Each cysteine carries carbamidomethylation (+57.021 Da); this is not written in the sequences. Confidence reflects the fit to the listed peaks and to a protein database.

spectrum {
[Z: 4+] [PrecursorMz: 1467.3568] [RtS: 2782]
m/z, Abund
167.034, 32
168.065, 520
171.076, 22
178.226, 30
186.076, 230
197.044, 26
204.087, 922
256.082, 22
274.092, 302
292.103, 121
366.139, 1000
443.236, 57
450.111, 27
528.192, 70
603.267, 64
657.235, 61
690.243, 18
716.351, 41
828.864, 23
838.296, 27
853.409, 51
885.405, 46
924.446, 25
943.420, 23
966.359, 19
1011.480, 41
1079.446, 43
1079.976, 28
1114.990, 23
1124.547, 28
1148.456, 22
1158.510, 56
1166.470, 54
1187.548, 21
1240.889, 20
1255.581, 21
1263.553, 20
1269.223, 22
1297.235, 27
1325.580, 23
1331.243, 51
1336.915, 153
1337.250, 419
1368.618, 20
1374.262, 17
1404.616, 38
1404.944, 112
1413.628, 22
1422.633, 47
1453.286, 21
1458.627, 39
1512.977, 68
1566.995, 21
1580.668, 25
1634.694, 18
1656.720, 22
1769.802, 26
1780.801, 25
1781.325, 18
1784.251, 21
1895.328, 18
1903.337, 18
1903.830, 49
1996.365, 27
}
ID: unassigned
Observed mass: 5865.398 Da

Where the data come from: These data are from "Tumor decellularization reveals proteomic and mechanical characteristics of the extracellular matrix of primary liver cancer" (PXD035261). Species: Homo sapiens. Protein digestion was performed with trypsin. MS2 spectra: HCD, acquired on Orbitrap Fusion Lumos.